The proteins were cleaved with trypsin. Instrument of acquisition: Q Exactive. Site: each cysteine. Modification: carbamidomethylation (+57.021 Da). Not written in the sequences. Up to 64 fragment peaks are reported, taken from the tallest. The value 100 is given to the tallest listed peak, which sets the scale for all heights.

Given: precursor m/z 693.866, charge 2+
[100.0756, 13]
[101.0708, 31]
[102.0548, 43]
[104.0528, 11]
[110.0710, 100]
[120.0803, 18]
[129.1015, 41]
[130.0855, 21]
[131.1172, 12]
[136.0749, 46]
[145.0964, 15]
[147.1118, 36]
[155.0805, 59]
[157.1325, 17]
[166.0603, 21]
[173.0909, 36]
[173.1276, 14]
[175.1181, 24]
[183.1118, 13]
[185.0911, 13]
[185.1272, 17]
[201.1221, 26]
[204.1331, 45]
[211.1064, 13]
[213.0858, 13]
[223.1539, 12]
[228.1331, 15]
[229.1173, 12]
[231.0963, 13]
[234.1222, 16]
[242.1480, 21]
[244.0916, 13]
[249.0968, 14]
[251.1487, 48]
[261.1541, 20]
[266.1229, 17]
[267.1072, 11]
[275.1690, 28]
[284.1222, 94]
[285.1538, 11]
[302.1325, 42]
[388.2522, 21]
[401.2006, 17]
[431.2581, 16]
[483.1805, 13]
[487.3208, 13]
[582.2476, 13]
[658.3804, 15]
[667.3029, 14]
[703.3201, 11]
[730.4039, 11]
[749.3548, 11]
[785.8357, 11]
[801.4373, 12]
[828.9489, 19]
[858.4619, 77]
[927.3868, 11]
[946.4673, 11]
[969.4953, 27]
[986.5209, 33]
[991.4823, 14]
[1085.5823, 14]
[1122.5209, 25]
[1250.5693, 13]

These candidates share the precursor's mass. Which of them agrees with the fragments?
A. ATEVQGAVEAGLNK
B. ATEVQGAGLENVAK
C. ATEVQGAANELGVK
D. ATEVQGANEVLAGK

Option: D; peptide: ATEVQGANEVLAGK. b and y ions with a match: 11 for A, 10 for B, 9 for C and 13 for D.

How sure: 99%
Ion assignments:
| m/z | ion |
|---|---|
| 101.0708 | Q immonium |
| 102.0548 | E immonium |
| 129.1015 | y1-H2O |
| 130.0855 | y1-NH3 |
| 145.0964 | a2 |
| 147.1118 | y1 |
| 155.0805 | b2-H2O |
| 173.0909 | b2 |
| 204.1331 | y2 |
| 242.1480 | internal LAG |
| 275.1690 | y3 |
| 284.1222 | b3-H2O |
| 285.1538 | internal VQG |
| 302.1325 | b3 |
| 388.2522 | y4 |
| 401.2006 | b4 |
| 487.3208 | y5 |
| 730.4039 | y7 |
| 801.4373 | y8 |
| 858.4619 | y9 |
| 969.4953 | y10-NH3 |
| 986.5209 | y10 |
| 1085.5823 | y11 |